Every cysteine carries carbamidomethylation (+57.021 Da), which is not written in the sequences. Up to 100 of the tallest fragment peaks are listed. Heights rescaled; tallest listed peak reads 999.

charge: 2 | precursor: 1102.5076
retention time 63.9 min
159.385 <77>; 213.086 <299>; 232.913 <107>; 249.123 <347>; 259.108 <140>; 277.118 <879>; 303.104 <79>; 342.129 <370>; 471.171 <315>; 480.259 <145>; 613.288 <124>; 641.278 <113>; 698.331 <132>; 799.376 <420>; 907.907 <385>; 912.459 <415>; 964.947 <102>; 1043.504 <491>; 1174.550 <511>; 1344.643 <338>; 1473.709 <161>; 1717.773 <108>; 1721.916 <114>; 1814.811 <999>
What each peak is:
* 480.259 = y4
* 698.331 = y6
* 799.376 = y7
* 912.459 = y8
* 1043.504 = y9
* 1174.550 = y10
* 1344.643 = y12
* 1473.709 = y13
* 1717.773 = y15
* 1814.811 = y16
* 907.907 = y16²⁺
* 277.118 = b2
* 259.108 = b2-H2O
* 249.123 = a2
* 213.086 = int PD
* 342.129 = int PDE
* 471.171 = int PDEE
* 641.278 = int PDEEGL
Plausible peptides:
- EFIPDEEGLMMLTSMGFTR (99%)
Molecular formula: C96H150N22O31S3 | Calculated monoisotopic mass: 2202.9999 Da | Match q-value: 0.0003 | Measured neutral mass: 2203.001 Da | Residues the ladder does not order: E1-F2, D5-E6, G8-L9, S14-M15, G16-R19

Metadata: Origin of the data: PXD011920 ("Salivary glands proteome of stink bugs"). Recorded for this sample: material: salivary glands (mature females); extract: soluble protein, trypsin digest. Cleavage enzyme: trypsin. What were the spectra measured on? Q Exactive Plus.